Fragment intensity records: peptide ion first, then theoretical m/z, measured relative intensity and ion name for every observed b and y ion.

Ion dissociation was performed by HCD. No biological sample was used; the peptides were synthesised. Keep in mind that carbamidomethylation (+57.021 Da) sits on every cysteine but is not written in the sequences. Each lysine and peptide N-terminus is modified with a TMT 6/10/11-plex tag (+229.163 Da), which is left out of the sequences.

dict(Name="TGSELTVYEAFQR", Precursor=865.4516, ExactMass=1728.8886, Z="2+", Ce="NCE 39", m_z=[175.1190, 303.1775, 331.2179, 388.2393, 450.2459, 475.2714, 521.2831, 604.3140, 650.3256, 717.3980, 813.3890, 818.4457, 912.4574, 917.5141, 1013.5051, 1080.5775, 1126.5891, 1209.6200, 1280.6571, 1342.6637, 1399.6852, 1427.7256, 1555.7842], I=[100, 16, 45, 21, 47, 29, 98, 88, 14, 48, 22, 89, 16, 60, 21, 17, 22, 24, 11, 7, 21, 2, 5], ion=["y1", "y2", "b1", "b2", "y3", "b3", "y4", "b4", "y5", "b5", "y6", "b6", "y7", "b7", "y8", "b8", "y9", "b9", "b10", "y11", "y12", "b11", "b12"])

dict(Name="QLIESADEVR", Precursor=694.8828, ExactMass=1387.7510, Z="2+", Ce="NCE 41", m_z=[175.1190, 274.1874, 358.2288, 403.2299, 471.3128, 518.2569, 584.3969, 676.3260, 713.4395, 800.4716, 805.3687, 871.5087, 918.4527, 986.5356, 1031.5367, 1115.5781], I=[100, 73, 71, 50, 58, 3, 31, 24, 27, 17, 6, 5, 15, 31, 18, 8], ion=["y1", "y2", "b1", "y3", "b2", "y4", "b3", "y6", "b4", "b5", "y7", "b6", "y8", "b7", "y9", "b8"])

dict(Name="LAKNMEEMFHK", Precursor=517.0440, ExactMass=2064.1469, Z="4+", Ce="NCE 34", m_z=[257.1710, 330.7052, 343.2543, 376.2757, 386.2783, 396.2254, 414.2914, 443.2997, 460.7467, 508.8200, 513.3347, 563.9667, 573.3413, 574.9739, 637.8625, 660.4031, 703.3828, 776.9171, 920.4861], I=[94, 26, 6, 75, 5, 16, 1, 21, 7, 27, 71, 7, 41, 2, 100, 16, 61, 23, 1], ion=["y2^2", "y3^2", "b1", "y1", "b3^2", "y4^2", "b2", "b4^2", "y5^2", "b5^2", "y2", "b10^3", "b6^2", "y10^3", "b7^2", "y3", "b8^2", "b9^2", "y5"])

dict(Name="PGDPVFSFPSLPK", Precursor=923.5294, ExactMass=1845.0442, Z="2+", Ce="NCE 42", m_z=[376.2757, 384.2444, 473.3285, 499.2714, 586.4125, 596.3242, 673.4446, 695.3926, 770.4974, 842.4610, 917.5658, 929.4930, 1076.5614], I=[12, 9, 65, 100, 4, 5, 2, 9, 11, 5, 1, 5, 2], ion=["y1", "b2", "y2", "b3", "y3", "b4", "y4", "b5", "y5", "b6", "y6", "b7", "b8"])

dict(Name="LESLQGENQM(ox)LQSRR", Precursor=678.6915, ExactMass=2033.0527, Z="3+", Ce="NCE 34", m_z=[166.1137, 175.1190, 330.2010, 343.2543, 418.2521, 472.2969, 524.7695, 559.3289, 659.3947, 672.4130, 781.8888, 800.4716, 846.4101, 857.4930, 930.4778, 986.5356, 1100.5785], I=[8, 100, 15, 38, 8, 46, 38, 77, 8, 100, 8, 54, 8, 31, 15, 38, 8], ion=["y2^2", "y1", "y5^2", "b1", "y3", "b2", "y8^2", "b3", "y5", "b4", "y13^2", "b5", "y14^2", "b6", "b14^2", "b7", "b8"])

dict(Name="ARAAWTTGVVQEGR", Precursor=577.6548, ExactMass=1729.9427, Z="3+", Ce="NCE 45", m_z=[175.1190, 229.1579, 232.1404, 264.6764, 300.1950, 301.2073, 361.1830, 393.2346, 443.7585, 489.2416, 494.2823, 522.7930, 528.3455, 572.3273, 588.3100, 599.3827, 621.8615, 687.3784, 744.3999, 845.4476, 886.5096, 946.4952, 987.5573, 1044.5787, 1132.5746, 1143.6472, 1203.6117, 1274.6488], I=[100, 28, 74, 7, 12, 15, 17, 9, 11, 29, 15, 81, 3, 21, 43, 11, 4, 13, 53, 40, 6, 22, 5, 25, 11, 7, 6, 5], ion=["y1", "b2^2", "y2", "b3^2", "b4^2", "b1", "y3", "b5^2", "b6^2", "y4", "b7^2", "b8^2", "b3", "b9^2", "y5", "b4", "b10^2", "y6", "y7", "y8", "b6", "y9", "b7", "b8", "y10", "b9", "y11", "y12"])

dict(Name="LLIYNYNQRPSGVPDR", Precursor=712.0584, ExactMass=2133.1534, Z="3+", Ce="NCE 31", m_z=[175.1190, 290.1459, 343.2543, 364.1903, 387.1987, 442.2408, 456.3383, 486.2671, 506.2701, 543.2885, 569.4224, 630.3206, 644.8233, 701.8447, 704.4009, 727.3734, 732.4857, 783.3764, 824.9540, 839.9185, 846.5287, 874.4883, 896.4604, 980.5281, 1009.5920, 1123.6349, 1251.6935], I=[94, 2, 24, 4, 12, 2, 15, 2, 3, 2, 22, 4, 2, 4, 24, 36, 12, 9, 12, 14, 15, 29, 26, 100, 6, 4, 2], ion=["y1", "y2", "b1", "y7^2", "y3", "y8^2", "b2", "y4", "y9^2", "y5", "b3", "y6", "y11^2", "y12^2", "b9^2", "y7", "b4", "y13^2", "b12^2", "y14^2", "b5", "b13^2", "y15^2", "b15^2", "b6", "b7", "b8"])

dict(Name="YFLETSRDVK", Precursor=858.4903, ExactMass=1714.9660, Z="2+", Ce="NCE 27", m_z=[376.2757, 393.2336, 467.7796, 475.3441, 540.3019, 590.3711, 621.3218, 653.3860, 670.8560, 782.4286, 833.5042, 934.5519, 1063.5945, 1126.6094, 1176.6786, 1241.6364, 1323.7469, 1340.7048], I=[35, 32, 12, 100, 20, 12, 20, 10, 10, 30, 10, 25, 10, 10, 12, 52, 20, 12], ion=["y1", "b1", "y6^2", "y2", "b2", "y3", "b8^2", "b3", "b9^2", "b4", "y5", "y6", "y7", "b7", "y8", "b8", "y9", "b9"])

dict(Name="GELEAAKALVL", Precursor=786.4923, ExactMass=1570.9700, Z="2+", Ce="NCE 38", m_z=[231.1703, 287.1917, 416.2343, 529.3184, 579.3502, 614.8687, 658.3609, 671.4108, 720.9449, 729.3980, 772.5494, 800.4351, 843.5865, 914.6236, 1043.6663, 1156.7502, 1285.7928], I=[3, 7, 25, 11, 47, 84, 23, 100, 50, 14, 6, 13, 5, 7, 4, 4, 4], ion=["y2", "b1", "b2", "b3", "b7^2", "b8^2", "b4", "b9^2", "b10^2", "b5", "y5", "b6", "y6", "y7", "y8", "y9", "y10"])